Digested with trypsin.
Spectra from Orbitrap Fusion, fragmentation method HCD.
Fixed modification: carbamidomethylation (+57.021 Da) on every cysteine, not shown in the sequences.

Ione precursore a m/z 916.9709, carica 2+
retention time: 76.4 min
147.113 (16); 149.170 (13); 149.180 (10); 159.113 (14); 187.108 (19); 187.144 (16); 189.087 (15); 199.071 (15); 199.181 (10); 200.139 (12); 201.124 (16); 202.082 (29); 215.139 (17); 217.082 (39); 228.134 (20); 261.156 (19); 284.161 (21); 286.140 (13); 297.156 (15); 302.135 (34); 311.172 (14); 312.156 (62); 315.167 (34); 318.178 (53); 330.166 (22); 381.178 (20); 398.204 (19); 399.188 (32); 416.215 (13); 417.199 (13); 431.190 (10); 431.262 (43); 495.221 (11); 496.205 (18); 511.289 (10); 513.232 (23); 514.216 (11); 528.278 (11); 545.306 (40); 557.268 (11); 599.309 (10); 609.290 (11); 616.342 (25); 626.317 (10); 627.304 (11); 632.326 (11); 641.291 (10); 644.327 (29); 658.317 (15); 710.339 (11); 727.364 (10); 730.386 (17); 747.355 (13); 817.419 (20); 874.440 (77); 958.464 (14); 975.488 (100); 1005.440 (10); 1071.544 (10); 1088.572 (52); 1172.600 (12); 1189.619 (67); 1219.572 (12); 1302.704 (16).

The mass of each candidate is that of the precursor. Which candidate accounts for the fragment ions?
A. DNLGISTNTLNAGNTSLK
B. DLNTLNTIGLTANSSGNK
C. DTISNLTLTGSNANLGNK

C. Count the b and y ions that match: 1 for A, 3 for B and 17 for C.

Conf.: confident, 99%
Annotated peaks:
147.113 → y1
187.144 → int. TI-CO
189.087 → a2
199.071 → b2-H2O
200.139 → int. NL-CO
201.124 → int. IS
202.082 → int. SN
215.139 → int. TI
217.082 → b2
228.134 → int. NL
261.156 → y2
297.156 → int. ISN-H2O
312.156 → b3-H2O
315.167 → int. ISN
318.178 → y3
330.166 → b3
399.188 → b4-H2O
416.215 → int. TISN
417.199 → b4
431.262 → y4
513.232 → b5-H2O
514.216 → b5-NH3
528.278 → y5-NH3
545.306 → y5
616.342 → y6
626.317 → b6-H2O
627.304 → b6-NH3
644.327 → b6
727.364 → b7-H2O
730.386 → y7
817.419 → y8
874.440 → y9
958.464 → y10-NH3
975.488 → y10
1071.544 → y11-NH3
1088.572 → y11
1172.600 → y12-NH3
1189.619 → y12
1302.704 → y13